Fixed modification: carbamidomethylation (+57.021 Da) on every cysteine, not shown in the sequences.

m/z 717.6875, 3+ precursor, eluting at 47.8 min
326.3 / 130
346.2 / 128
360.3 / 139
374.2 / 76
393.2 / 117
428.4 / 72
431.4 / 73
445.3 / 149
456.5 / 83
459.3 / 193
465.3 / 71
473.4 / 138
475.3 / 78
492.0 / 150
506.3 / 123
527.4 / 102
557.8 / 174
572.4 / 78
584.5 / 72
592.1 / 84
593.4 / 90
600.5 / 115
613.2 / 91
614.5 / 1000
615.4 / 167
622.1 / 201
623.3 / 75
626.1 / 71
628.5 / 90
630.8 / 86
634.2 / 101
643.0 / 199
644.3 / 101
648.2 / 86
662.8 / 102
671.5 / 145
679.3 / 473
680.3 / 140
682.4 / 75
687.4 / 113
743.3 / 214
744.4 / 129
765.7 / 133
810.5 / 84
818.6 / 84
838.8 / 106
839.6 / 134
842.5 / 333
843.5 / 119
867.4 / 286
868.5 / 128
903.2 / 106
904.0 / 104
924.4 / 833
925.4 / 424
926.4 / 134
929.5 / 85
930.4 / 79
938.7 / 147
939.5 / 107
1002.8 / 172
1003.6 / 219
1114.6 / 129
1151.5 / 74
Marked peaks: b9++ = 465.3 | y4 = 475.3 | b11++ = 557.8 | b12++ = 614.5 | b13++ = 643.0 | b6 = 644.3 | b14++ = 671.5 | y6 = 679.3 | y6 13C = 680.3 | b7 = 743.3 | b7 13C = 744.4 | b16++ = 765.7 | b8 = 842.5 | b8 13C = 843.5 | y8 = 867.4 | y8 13C = 868.5 | b18++ = 903.2 | y9 = 924.4 | y9 13C = 925.4 | b19-H2O++ or b9 = 929.5 | b19++ = 938.7 | b11 = 1114.6 | y11 = 1151.5
Plausible peptides:
  RGETEAVVSANIGGMGFQAEK	high
Calculated monoisotopic mass: 2150.0426 Da; Error: -0.9 ppm; Explained intensity: 55%; Bonds covered: 14 of 20; Protein match: Transmembrane protein, conserved (TCDM_00956, V5BVE6); Taxon: Trypanosoma cruzi; Residues whose order the peaks leave open: R1-A6, E20-K21

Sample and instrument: Origin (species): Trypanosoma cruzi Dm28c. Conditions of this sample: strain: Dm28c; treatment: pull-down bait TcSub2. The enzyme used for digestion was trypsin. The mass spectrometer used for acquisition was LTQ Orbitrap XL ETD. The fragment scans are low resolution (about ±0.5 m/z).